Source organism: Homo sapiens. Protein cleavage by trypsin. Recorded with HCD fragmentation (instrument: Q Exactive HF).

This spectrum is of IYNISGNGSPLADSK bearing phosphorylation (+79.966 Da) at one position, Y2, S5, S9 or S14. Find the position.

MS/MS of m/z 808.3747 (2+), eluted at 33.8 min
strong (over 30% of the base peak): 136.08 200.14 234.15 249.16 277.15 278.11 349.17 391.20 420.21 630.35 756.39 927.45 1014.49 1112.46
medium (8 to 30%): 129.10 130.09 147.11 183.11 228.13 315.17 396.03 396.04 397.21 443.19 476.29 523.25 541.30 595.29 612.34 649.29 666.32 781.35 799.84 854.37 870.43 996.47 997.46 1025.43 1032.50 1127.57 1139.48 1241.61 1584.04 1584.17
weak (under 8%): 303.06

Putting the modification on S9 matches y8 at 854.37 and y10 at 1025.43; putting it on S5 does not. Judged by y2 at 234.15, y3 at 349.17 and y6 at 630.35, the fit is to S9 and not to S14. The site that agrees with b2 at 277.15, b3 at 391.20 and y11 at 1112.46 is S9 and not Y2. The modification is assigned to S9: IYNISGNGS(ph)PLADSK.

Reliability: 99%
Marked peaks: 129.10 y1-H2O | 130.09 y1-NH3 | 136.08 immonium Y | 147.11 y1 | 200.14 int(NI-CO) | 228.13 int(NI) | 234.15 y2 | 249.16 a2 | 277.15 b2 | 278.11 int(YN) | 315.17 int(NIS) | 349.17 y3 | 391.20 b3 | 397.21 int(PLAD) | 420.21 y4 | 612.34 y6-H2O | 630.35 y6 | 756.39 y8-H3PO4 | 854.37 y8 | 870.43 y9-H3PO4 | 927.45 y10-H3PO4 | 1014.49 y11-H3PO4 | 1025.43 y10 | 1112.46 y11 | 1127.57 y12-H3PO4 | 1241.61 y13-H3PO4